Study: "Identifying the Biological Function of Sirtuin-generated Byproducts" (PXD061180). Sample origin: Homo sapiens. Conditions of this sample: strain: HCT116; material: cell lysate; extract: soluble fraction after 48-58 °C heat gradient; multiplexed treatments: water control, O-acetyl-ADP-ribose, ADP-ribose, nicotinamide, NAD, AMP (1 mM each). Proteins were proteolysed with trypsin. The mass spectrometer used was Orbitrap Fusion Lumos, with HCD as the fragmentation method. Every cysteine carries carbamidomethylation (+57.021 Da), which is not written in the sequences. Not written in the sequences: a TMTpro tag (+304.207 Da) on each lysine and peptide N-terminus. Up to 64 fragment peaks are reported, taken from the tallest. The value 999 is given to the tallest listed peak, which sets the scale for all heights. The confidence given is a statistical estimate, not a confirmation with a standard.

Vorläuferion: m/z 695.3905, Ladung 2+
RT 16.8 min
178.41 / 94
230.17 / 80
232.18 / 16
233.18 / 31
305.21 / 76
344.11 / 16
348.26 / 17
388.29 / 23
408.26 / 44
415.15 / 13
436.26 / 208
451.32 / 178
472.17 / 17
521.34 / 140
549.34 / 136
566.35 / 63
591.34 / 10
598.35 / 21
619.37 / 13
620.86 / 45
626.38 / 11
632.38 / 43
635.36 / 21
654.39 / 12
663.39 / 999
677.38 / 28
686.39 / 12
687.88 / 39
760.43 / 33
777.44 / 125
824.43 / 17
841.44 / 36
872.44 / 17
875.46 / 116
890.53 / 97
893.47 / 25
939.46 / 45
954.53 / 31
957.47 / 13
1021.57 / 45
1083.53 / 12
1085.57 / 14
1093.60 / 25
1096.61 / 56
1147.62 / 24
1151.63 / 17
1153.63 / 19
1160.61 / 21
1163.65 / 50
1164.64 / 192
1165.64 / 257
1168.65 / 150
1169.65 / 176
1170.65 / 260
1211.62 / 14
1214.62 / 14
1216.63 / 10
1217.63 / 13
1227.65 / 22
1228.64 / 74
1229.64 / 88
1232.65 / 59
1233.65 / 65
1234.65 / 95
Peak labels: [(451.32, "y(1)"), (566.35, "y(2)"), (841.44, "y(5)"), (954.53, "y(6)"), (436.26, "b(1)"), (549.34, "b(2)"), (824.43, "b(5)"), (939.46, "b(6)"), (777.44, "y(5)-CH4SO"), (890.53, "y(6)-CH4SO"), (760.43, "b(5)-CH4SO"), (875.46, "b(6)-CH4SO"), (408.26, "a(1)"), (521.34, "a(2)"), (663.39, "precursor-CH4SO^2"), (686.39, "precursor-H2O^2"), (305.21, "tag ion")]
Best match: MLGAM(ox)DK
Confidence: 95%
Molecular formula: C47[13C]14H106N10[15N]4O17S2
Error: +0.8 ppm
Explained intensity: 50%
Backbone bonds with an ion: 4 of 6
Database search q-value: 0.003
Taxon: Homo sapiens
Measured neutral mass: 1388.766 Da
Termini: one end was not made by the enzyme
Order not shown by the fragments: G3-M5